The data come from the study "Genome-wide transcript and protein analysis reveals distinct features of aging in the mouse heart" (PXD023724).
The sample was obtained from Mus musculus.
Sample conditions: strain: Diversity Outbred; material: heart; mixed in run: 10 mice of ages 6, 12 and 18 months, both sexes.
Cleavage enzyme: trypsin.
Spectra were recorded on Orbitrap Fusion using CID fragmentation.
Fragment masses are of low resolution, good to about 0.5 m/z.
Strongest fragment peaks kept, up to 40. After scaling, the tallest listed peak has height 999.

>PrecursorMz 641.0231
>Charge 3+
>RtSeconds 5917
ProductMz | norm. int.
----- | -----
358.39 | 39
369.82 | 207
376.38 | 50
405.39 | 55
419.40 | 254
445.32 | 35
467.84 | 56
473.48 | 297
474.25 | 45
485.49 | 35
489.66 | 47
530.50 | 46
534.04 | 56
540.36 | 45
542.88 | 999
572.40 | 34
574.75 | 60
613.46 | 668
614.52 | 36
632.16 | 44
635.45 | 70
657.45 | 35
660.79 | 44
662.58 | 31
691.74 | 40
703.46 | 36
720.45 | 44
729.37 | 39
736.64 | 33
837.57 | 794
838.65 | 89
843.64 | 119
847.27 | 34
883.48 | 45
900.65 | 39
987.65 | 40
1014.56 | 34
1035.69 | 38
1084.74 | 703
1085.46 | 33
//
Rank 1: [TMT6plex]-ASGPVPVPSGPSEELLR 90%
Formula: C82[13C]4H142N21[15N]O27
Explained intensity: 61%
Backbone bonds with an ion: 7 of 16
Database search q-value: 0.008
Residues whose order the peaks leave open: A1-G3, P4-P6, P11-E13, E14-R17
Ion assignments:
- y4, 530.50
- y7, 843.64
- y8, 900.65
- y9, 987.65
- y10, 1084.74
- y10++, 542.88
- b3, 445.32
- b6++, 369.82
- b7, 837.57
- b7++, 419.40
- b7 iso1, 838.65